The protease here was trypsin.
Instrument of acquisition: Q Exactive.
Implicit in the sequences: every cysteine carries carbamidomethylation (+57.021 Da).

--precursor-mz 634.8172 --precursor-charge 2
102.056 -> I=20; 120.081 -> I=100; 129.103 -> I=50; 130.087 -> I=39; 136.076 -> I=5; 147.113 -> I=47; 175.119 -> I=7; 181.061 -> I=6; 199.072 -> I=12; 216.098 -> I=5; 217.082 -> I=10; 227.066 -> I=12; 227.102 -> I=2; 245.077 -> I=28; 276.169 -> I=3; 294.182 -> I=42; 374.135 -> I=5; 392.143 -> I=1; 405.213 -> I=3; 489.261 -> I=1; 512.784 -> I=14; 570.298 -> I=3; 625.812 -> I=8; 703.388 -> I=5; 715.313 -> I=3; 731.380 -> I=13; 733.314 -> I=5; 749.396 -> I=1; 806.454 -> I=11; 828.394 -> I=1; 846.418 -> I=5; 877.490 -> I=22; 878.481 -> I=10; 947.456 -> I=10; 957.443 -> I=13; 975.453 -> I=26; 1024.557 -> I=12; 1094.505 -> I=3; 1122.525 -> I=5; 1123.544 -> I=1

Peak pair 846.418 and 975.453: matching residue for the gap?
The observed gap, 129.035, agrees with the residue mass of glutamate (E), 129.043.

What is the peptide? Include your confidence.
* EDFANRLEFK [99%]

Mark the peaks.
- 102.056: a1
- 120.081: immonium F
- 129.103: y1-H2O
- 130.087: y1-NH3
- 147.113: y1
- 217.082: a2
- 227.066: b2-H2O
- 245.077: b2
- 276.169: y2-H2O
- 294.182: y2
- 374.135: b3-H2O
- 392.143: b3
- 405.213: y3-H2O
- 489.261: internal-FANR
- 512.784: y8 2+
- 570.298: y9 2+
- 625.812: precursor-H2O 2+
- 715.313: b6-H2O
- 806.454: y6
- 828.394: b7-H2O
- 846.418: b7
- 877.490: y7
- 947.456: a8
- 957.443: b8-H2O
- 975.453: b8
- 1024.557: y8
- 1122.525: b9

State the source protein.
Eukaryotic translation initiation factor 3 subunit 8 (LMXM_36_6980, E9AUD5), residues 123 to 132.

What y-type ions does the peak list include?
y1, y2, y6, y7, y8 and y9.